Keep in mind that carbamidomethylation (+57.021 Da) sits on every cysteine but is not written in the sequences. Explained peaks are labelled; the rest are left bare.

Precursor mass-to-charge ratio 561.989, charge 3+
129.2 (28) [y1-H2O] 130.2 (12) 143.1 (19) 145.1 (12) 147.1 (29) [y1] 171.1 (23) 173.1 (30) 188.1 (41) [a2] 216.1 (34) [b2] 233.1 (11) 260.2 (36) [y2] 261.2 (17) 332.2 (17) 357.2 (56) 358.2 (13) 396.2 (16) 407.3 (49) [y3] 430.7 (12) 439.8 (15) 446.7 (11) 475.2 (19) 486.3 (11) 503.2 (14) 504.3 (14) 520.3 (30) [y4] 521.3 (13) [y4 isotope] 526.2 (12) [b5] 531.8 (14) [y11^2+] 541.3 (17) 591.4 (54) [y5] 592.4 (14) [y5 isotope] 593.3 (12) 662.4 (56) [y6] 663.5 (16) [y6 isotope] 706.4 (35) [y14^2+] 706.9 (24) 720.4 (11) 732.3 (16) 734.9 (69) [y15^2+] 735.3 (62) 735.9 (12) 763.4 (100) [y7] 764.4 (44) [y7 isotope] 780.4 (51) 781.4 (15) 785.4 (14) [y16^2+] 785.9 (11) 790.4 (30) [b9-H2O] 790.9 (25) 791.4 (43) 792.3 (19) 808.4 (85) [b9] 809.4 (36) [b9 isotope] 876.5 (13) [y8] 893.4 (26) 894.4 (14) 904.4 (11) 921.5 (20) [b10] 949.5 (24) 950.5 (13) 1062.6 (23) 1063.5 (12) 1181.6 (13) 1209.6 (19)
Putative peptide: NTGPRPGGAITAALFLK (confidence 0.99)
Cleavages seen: 13 of 16 | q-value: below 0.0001 | Organism: Trichodesmium erythraeum

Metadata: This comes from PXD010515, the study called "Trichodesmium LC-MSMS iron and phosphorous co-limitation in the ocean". Organism of origin: Trichodesmium erythraeum IMS101. The sample: strain: IMS101. The protease here was trypsin. Measured on Orbitrap Fusion. MS2 resolution: low (0.5 m/z tolerance).